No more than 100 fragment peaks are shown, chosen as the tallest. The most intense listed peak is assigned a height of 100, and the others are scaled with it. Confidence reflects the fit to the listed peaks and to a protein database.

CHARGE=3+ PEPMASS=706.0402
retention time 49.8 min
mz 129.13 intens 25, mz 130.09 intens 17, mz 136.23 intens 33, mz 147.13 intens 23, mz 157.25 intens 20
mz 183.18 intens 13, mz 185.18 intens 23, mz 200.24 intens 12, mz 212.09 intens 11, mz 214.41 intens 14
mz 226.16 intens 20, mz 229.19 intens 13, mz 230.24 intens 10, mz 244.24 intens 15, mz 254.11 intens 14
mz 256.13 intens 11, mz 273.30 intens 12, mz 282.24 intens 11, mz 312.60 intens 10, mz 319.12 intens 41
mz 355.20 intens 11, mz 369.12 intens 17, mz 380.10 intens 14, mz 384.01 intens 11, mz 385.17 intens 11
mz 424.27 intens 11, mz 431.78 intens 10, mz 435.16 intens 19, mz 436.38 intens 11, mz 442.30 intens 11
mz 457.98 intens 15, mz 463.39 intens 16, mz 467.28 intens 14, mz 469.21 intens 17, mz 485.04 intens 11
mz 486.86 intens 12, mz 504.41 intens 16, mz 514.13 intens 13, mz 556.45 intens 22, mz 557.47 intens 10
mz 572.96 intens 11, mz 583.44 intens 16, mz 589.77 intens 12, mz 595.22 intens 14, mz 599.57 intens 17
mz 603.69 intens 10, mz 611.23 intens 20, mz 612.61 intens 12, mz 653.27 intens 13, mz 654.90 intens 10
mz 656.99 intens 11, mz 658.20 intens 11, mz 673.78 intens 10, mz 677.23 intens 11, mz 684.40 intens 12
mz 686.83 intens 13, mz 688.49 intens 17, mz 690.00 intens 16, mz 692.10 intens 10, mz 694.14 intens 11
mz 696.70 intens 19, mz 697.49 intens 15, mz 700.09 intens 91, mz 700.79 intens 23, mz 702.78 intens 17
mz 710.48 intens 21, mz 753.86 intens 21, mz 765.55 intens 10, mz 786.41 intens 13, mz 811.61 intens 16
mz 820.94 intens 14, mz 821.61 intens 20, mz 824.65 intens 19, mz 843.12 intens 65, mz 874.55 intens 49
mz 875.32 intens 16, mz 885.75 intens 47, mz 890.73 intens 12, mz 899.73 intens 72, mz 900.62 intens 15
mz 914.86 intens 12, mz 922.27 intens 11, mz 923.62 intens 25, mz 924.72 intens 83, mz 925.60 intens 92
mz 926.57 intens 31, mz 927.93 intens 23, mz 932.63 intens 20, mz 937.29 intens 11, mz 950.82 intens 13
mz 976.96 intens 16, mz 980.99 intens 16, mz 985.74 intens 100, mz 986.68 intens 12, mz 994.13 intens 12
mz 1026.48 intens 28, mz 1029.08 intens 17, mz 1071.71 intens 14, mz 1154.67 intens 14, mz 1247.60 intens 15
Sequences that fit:
1. RPDIEVTYASDRPALIGDK, probability 99%
PTMs: none; Elemental formula: C92H150N26O31; Calculated mass: 2115.0960 Da; Share of listed intensity explained: 34%; Backbone bonds with an ion: 12 of 18; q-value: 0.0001; Precursor neutral mass: 2115.099 Da; Residues whose order the peaks leave open: R1-P2, I4-E5, Y8-A9, S10-D11, R12-A14
Peaks accounted for:
985.74 b18 2+
700.09 parent-H2O 3+
899.73 b16 2+
843.12 b15 2+
874.55 y16 2+
319.12 y3
136.23 Y immonium
129.13 a1 or y1-H2O
927.93 b17 2+
147.13 y1
185.18 b3 2+
710.48 b6
226.16 a2
611.23 b5
369.12 b3
1247.60 b11
1071.71 y10
254.11 b2
786.41 b14 2+
653.27 y12 2+

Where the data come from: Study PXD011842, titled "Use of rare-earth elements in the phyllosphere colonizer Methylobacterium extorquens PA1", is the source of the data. Organism(s): Methylorubrum extorquens PA1. Sample details: strain: PA1; material: bacterial cells. enzyme=trypsin. Instrument: Orbitrap Fusion, HCD. Low-resolution MS/MS; allow 0.5 m/z on fragment masses.